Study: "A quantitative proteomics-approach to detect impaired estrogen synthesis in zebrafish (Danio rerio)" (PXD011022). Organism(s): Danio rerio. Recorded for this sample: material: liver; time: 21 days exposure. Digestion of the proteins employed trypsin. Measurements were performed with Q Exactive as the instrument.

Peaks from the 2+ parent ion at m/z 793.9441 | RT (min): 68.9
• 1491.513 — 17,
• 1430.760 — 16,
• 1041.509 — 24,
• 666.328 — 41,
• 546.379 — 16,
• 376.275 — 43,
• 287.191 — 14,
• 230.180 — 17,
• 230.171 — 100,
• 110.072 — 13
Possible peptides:
1. [TMT6plex]-GYSEFLDAVK[TMT6plex]: probable
Modifications: a TMT 6/10/11-plex tag on the N-terminus and a TMT 6/10/11-plex tag on K10; Theoretical neutral mass: 1585.8758 Da; Error: -1.3 ppm; Matched intensity: 79%; Bond coverage: 4 of 9; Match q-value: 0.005; Source protein: Endoplasmic reticulum resident protein 27 isoform X1 (erp27, A0AC58JSX4); Organism: Danio rerio; Precursor neutral mass: 1585.874 Da
Annotated peaks: intact tag (230.171) | b1 (287.191) | y1 (376.275) | y3 (546.379) | b4 (666.328) | b7 (1041.509)